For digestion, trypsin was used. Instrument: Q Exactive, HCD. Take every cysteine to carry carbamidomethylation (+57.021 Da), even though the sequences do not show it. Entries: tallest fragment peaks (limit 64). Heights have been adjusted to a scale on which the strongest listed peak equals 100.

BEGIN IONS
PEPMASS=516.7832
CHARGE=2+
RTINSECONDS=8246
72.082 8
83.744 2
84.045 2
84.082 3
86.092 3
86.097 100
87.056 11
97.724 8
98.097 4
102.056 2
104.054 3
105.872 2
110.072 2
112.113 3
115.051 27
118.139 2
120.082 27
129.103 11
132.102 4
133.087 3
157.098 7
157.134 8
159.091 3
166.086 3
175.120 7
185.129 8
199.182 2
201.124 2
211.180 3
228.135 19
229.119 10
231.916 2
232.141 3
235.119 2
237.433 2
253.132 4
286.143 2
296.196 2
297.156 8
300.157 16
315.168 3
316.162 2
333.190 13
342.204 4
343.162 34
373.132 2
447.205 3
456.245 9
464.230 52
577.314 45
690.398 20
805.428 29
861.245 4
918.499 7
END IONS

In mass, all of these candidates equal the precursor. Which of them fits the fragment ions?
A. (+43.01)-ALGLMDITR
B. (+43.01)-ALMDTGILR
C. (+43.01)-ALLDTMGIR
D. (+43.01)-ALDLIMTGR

(D)

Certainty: fairly high, 90%
Fragment matches:
  175.120 y1
  232.141 y2
  333.190 y3
  464.230 y4
  577.314 y5
  690.398 y6
  805.428 y7
  115.051 b1
  228.135 b2
  343.162 b3
  456.245 b4
  316.162 y3-17
  447.205 y4-17
  87.056 a1
  315.168 a3
  201.124 int. LD-28
  229.119 int. LD
  342.204 int. LDL
  86.097 immonium L/I
  104.054 immonium M